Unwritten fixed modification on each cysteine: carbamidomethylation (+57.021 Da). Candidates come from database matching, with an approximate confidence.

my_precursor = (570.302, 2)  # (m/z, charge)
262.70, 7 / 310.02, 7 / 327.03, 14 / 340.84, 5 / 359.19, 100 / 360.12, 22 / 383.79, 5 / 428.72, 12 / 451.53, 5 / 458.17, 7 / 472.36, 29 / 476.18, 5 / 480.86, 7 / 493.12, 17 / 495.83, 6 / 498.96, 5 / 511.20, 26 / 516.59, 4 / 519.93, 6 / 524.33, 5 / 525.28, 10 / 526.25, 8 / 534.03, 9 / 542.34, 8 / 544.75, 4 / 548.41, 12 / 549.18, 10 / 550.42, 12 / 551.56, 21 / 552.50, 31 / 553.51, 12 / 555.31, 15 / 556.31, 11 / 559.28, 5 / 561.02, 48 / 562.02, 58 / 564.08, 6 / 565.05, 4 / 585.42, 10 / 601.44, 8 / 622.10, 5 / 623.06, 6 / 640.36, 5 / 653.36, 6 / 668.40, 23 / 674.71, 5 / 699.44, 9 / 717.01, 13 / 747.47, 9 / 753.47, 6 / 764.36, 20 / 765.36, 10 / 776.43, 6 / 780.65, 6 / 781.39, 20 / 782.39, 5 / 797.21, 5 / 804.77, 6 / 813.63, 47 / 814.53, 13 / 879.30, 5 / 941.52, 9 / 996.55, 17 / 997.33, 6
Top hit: AAP[Oxidation]TTPP[Oxidation]P[Oxidation]PVK[Oxidation]
Confidence: 60%
Could also be: AAP[Oxidation]TTP[Oxidation]PP[Oxidation]PVK[Oxidation], probability 15%; AAPTTP[Oxidation]P[Oxidation]P[Oxidation]PVK[Oxidation], probability 15%
From protein: NCK-interacting protein with SH3 domain (NCKIPSD, Q9NZQ3)
Position in protein: 177-187
Protein's organism: Homo sapiens
Neutral mass: 1138.589 Da
Assignments, taking the likeliest candidate:
* 359.19 = y3
* 472.36 = y4
* 585.42 = y5
* 458.17 = b5
* 555.31 = b6
* 668.40 = b7
* 781.39 = b8
* 640.36 = a7
* 753.47 = a8
* 561.02 = parent-H2O++
* 360.12 = y3 isotope
* 782.39 = b8 isotope

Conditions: Sampled organism(s): Homo sapiens. Sample conditions: strain: BT474; material: isolated integrin-associated adhesion complexes. Acquisition was done on LTQ FT. Fragment masses are of low resolution, good to about 0.5 m/z.